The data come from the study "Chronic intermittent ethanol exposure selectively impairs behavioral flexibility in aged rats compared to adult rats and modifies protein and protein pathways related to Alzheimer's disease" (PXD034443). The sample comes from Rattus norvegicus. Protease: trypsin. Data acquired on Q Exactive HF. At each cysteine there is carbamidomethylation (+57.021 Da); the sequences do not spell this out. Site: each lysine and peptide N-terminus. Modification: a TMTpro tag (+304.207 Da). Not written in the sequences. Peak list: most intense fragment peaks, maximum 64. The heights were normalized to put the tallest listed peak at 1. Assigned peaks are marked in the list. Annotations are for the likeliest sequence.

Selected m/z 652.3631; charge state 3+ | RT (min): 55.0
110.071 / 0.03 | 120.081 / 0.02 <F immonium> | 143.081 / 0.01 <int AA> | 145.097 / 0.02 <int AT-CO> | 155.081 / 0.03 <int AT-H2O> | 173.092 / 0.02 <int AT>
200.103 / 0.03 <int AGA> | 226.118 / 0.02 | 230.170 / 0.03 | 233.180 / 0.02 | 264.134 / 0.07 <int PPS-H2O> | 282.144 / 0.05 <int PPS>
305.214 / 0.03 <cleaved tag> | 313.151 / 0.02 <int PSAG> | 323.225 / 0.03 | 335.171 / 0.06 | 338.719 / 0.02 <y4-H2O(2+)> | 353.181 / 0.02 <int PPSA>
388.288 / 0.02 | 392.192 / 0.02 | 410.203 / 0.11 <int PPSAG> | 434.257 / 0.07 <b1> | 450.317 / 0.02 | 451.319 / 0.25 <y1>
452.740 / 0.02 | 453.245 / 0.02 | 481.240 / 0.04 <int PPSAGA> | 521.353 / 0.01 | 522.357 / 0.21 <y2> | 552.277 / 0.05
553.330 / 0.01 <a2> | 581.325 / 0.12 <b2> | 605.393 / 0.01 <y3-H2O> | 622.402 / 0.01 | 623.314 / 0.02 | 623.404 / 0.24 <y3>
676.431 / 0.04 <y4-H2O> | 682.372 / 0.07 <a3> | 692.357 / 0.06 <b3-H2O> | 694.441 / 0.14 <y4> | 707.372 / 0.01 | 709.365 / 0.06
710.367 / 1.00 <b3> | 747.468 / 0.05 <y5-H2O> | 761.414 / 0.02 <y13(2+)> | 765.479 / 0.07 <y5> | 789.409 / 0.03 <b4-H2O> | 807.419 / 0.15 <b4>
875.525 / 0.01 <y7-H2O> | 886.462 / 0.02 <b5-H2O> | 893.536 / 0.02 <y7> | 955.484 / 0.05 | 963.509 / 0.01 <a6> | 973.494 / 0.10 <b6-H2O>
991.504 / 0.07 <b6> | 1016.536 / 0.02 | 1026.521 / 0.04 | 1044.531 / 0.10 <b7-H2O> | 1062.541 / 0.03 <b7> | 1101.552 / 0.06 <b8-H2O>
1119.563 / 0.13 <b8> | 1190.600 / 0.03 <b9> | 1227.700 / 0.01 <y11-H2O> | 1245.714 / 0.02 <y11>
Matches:
1) EFEPPSAGAAATAK - 0.99
PTMs: only the fixed ones; Monoisotopic mass: 1954.0657 Da; Precursor mass error: +0.9 ppm; Share of listed intensity explained: 87%; Bond coverage: 12 of 13; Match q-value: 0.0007